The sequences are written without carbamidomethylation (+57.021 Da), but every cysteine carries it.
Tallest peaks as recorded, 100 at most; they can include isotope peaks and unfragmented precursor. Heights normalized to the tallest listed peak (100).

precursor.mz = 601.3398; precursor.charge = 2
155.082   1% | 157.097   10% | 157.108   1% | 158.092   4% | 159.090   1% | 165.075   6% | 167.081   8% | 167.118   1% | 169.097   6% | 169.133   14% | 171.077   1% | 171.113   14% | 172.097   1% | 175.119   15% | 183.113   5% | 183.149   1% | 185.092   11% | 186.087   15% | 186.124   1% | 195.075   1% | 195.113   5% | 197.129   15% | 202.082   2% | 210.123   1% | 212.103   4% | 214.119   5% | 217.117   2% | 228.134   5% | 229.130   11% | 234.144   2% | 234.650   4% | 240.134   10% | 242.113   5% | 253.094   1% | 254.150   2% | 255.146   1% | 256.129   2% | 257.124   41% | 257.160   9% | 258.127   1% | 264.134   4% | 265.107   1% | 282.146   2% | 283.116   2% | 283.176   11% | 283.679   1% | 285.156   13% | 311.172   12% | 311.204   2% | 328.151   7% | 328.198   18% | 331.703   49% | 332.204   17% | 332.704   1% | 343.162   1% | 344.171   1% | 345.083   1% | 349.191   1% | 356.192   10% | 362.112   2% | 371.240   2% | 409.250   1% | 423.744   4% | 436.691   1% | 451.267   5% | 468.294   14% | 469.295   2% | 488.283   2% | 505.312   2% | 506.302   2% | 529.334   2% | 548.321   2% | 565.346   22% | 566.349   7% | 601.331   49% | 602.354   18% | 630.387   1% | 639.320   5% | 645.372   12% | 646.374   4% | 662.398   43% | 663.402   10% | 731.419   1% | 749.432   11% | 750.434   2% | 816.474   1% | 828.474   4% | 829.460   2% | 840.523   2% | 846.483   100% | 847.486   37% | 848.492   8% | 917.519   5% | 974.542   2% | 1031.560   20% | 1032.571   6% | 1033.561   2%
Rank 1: AVGGAPSPPPPVR
Posterior probability: 0.99
Could also be: -
Molecular formula: C54H88N16O15
Calculated mass: 1200.6615 Da
Mass error: +2.9 ppm
Share of listed intensity explained: 72%
Cleavages seen: 10 of 12
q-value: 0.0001
Protein: TBC1 domain family member 10B (Tbc1d10b, Q8BHL3)
Residues: 658-670
Organism: Mus musculus
Neutral mass: 1200.665 Da
Residues whose order the peaks leave open: A1-V2, P11-V12
Peak labels: y1+ = 175.119; y3+ = 371.240; y4+ = 468.294; y5+ = 565.346; y6+ = 662.398; y6++ = 331.703; y7+ = 749.432; y8+ = 846.483; y8++ = 423.744; y9+ = 917.519; y10+ = 974.542; y11+ = 1031.560; b2+ = 171.113; b3+ = 228.134; b4+ = 285.156; b5+ = 356.192; y1-H2O+ = 157.108; y1-NH3+ = 158.092; y2-NH3+ = 257.160; y4-NH3+ = 451.267; y5-NH3+ = 548.321; y6-NH3+ = 645.372; y7-H2O+ = 731.419; y8-H2O+ = 828.474; y8-NH3+ = 829.460; b3-H2O+ = 210.123; a5+ = 328.198; int(VG) = 157.097; int(PS-H2O) = 167.081; int(PP-CO) = 167.118; int(AP) = 169.097; int(PV-CO) = 169.133; int(PS) = 185.092; int(GGA) = 186.087; int(PP) = 195.113; int(PV) = 197.129; int(VGG) = 214.119; int(APS) = 256.129; int(PSP-H2O) = 264.134; int(PSP) = 282.146; int(PPPPV) = 488.283; y6++ iso1 = 332.204; y6++ iso2 = 332.704; y4+ iso1 = 469.295; y5+ iso1 = 566.349; y6-NH3+ iso1 = 646.374; y6+ iso1 = 663.402; y7+ iso1 = 750.434; y8+ iso1 = 847.486; y8+ iso2 = 848.492; y11+ iso1 = 1032.571

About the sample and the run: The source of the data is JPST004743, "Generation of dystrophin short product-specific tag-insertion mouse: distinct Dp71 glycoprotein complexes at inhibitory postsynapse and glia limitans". The sample derives from Mus musculus. The digest was prepared with trypsin. The measurements used Q Exactive as the mass spectrometer and HCD for fragmentation.